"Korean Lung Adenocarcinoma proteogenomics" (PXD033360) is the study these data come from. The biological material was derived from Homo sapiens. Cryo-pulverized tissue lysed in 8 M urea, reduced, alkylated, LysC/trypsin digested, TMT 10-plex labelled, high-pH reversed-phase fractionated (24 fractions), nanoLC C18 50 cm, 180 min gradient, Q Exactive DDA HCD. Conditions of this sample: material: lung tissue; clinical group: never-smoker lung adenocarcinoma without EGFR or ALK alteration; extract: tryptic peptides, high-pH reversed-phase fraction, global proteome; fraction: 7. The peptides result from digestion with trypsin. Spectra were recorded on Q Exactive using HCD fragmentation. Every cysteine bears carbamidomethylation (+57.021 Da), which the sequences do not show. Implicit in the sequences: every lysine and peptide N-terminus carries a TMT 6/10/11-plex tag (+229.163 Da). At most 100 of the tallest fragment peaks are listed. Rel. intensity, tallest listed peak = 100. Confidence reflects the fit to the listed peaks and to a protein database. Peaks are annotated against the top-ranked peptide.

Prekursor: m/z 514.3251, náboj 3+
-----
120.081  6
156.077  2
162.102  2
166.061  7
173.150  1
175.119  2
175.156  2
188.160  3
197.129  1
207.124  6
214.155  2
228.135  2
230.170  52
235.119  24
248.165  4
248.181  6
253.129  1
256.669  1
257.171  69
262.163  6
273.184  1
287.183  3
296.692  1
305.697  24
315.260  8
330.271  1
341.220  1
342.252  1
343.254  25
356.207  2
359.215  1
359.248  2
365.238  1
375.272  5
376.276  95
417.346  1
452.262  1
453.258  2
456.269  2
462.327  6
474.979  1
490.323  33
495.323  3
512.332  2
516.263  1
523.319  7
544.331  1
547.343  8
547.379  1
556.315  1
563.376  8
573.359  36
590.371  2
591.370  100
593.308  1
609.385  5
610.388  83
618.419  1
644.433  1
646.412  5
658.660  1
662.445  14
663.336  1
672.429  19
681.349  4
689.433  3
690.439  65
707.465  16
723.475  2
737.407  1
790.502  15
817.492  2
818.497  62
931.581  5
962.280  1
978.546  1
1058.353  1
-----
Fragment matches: y1 at 376.276, y2²⁺ at 257.171, y3 at 610.388, y3²⁺ at 305.697, y4 at 723.475, b1 at 343.254, b2 at 490.323, b3 at 591.370, b4 at 690.439, b5 at 818.497, b6 at 931.581, y1-NH3 at 359.248, y2-H2O at 495.323, b3-H2O at 573.359, b4-H2O at 672.429, a1 at 315.260, a2 at 462.327, a3 at 563.376, a4 at 662.445, a5 at 790.502, PH-CO internal at 207.124, VQ internal at 228.135, PH internal at 235.119, VQI internal at 341.220, imm F at 120.081, tag ion at 230.170
Call: LFTVQIPHK (confidence 99%)
Modifications: only the fixed ones; Mass error: -0.5 ppm; Explained intensity: 85%; Cleavages seen: 8 of 8; Protein: Guanine nucleotide-exchange factor SEC12 (PREB, Q9HCU5); Protein positions: 264-272; Protein's organism: Homo sapiens; Neutral mass: 1539.953 Da